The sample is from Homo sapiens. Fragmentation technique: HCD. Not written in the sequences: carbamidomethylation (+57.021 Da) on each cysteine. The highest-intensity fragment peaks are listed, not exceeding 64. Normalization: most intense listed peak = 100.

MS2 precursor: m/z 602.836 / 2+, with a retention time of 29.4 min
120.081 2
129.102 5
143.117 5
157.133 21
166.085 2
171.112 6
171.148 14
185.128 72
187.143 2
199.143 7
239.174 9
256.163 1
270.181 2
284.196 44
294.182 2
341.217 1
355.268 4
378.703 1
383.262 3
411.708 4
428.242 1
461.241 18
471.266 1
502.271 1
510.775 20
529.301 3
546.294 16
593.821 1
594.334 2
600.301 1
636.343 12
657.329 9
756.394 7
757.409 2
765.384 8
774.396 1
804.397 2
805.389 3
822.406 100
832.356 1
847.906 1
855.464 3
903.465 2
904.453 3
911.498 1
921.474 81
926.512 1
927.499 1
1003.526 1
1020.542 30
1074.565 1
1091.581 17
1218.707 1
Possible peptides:
- IAVVGEGREKF - 0.99
Modified residues: none | Theoretical neutral mass: 1203.6612 Da | Protein match: WD repeat-containing protein 1 (WDR1, O75083) | Taxon: Homo sapiens | Neutral mass: 1203.657 Da
Annotation: 166.085 -> y1, 294.182 -> y2, 636.343 -> y5, 765.384 -> y6, 822.406 -> y7, 411.708 -> y7(2+), 921.474 -> y8, 461.241 -> y8(2+), 1020.542 -> y9, 510.775 -> y9(2+), 1091.581 -> y10, 546.294 -> y10(2+), 185.128 -> b2, 284.196 -> b3, 383.262 -> b4, 911.498 -> b9, 804.397 -> y7-H2O, 903.465 -> y8-H2O, 904.453 -> y8-NH3, 1003.526 -> y9-NH3, 157.133 -> a2, 355.268 -> a4, 143.117 -> internal AV-CO, 171.112 -> internal AV, 171.148 -> internal VV-CO, 199.143 -> internal VV, 256.163 -> internal VVG, 270.181 -> internal AVV, 471.266 -> internal GREK, 120.081 -> imm F